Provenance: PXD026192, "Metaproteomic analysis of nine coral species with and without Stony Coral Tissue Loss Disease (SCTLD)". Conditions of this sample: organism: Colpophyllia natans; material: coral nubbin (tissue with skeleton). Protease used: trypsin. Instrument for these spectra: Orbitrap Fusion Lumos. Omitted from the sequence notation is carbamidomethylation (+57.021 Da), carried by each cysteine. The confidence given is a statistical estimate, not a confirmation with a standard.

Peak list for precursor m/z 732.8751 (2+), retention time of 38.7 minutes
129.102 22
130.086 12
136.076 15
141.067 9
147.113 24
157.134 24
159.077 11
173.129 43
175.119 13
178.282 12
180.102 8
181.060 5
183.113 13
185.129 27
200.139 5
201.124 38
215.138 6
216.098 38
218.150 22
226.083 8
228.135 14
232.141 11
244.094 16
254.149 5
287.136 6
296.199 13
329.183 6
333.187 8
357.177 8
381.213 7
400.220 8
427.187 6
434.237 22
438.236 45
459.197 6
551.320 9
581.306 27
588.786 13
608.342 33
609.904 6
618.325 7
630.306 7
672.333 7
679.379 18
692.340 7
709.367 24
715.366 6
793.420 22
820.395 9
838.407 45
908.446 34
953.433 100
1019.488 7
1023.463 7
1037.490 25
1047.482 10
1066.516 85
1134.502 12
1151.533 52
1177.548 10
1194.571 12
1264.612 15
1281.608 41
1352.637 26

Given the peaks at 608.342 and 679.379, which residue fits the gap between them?
The gap comes to 71.037. The residue that fits is alanine (A), residue mass 71.037.

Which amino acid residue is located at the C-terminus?
Lysine, symbol K.

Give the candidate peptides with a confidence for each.
LSINEDNAGIGYAK
Reliability: near certain

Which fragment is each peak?
129.102 is y(1)-H2O+, 130.086 is y(1)-NH3+, 136.076 is imm Y, 147.113 is y(1)+, 173.129 is a(2)+, 183.113 is b(2)-H2O+, 200.139 is y(2)-H2O+, 201.124 is b(2)+, 216.098 is NE-CO internal, 218.150 is y(2)+, 226.083 is NE-H2O internal, 228.135 is IN internal, 244.094 is NE internal, 296.199 is b(3)-H2O+, 357.177 is INE internal, 381.213 is y(3)+, 438.236 is y(4)+, 551.320 is y(5)+, 608.342 is y(6)+, 679.379 is y(7)+, 793.420 is y(8)+, 908.446 is y(9)+, 1019.488 is y(10)-H2O+, 1037.490 is y(10)+, 1066.516 is b(11)-H2O+, 1134.502 is y(11)-NH3+, 1151.533 is y(11)+, 1264.612 is y(12)+

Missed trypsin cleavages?
No, none.

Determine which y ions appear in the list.
y1, y2, y3, y4, y5, y6, y7, y8, y9, y10, y11 and y12.

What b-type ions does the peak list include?
b2.